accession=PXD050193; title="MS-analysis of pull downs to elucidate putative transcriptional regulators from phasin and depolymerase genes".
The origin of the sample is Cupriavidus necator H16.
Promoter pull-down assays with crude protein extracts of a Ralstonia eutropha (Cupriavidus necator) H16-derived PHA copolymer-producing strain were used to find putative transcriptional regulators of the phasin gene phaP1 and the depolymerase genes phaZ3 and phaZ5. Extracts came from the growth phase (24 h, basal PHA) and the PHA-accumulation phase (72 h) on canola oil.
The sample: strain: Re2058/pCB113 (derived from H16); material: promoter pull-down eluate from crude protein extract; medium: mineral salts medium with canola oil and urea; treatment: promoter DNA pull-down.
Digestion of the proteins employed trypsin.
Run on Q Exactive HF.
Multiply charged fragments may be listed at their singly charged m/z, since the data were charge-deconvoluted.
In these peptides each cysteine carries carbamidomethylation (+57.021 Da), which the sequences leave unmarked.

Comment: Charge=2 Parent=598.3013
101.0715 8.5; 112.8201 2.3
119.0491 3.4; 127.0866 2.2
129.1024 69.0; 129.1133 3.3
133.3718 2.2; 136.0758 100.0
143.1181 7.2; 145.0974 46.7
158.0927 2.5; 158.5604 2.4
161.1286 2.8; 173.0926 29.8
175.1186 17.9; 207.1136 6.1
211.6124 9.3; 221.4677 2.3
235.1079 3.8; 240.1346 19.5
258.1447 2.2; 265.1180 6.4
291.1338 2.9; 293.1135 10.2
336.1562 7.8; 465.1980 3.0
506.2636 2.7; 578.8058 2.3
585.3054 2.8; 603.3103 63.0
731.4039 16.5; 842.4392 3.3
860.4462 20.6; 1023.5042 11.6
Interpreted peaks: [(136.0758, "immonium Y"), (603.3103, "y5"), (145.0974, "a2"), (173.0926, "b2"), (860.4462, "y7"), (240.1346, "EK-H2O internal"), (175.1186, "y1"), (731.4039, "y6"), (1023.5042, "y8"), (293.1135, "YE internal"), (336.1562, "b3"), (265.1180, "YE-CO internal"), (207.1136, "AY-CO internal"), (235.1079, "AY internal"), (129.1133, "immonium R"), (842.4392, "y7-H2O"), (465.1980, "b4"), (585.3054, "y5-H2O"), (506.2636, "y4"), (158.0927, "y1-NH3"), (258.1447, "EK internal")]
Rank 1: TAYEKPTTER
Confidence in the match: 0.99
PTMs: none; Formula: C51H82N14O19; Precursor mass error: -0.0 ppm; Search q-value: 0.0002; Measured neutral mass: 1194.588 Da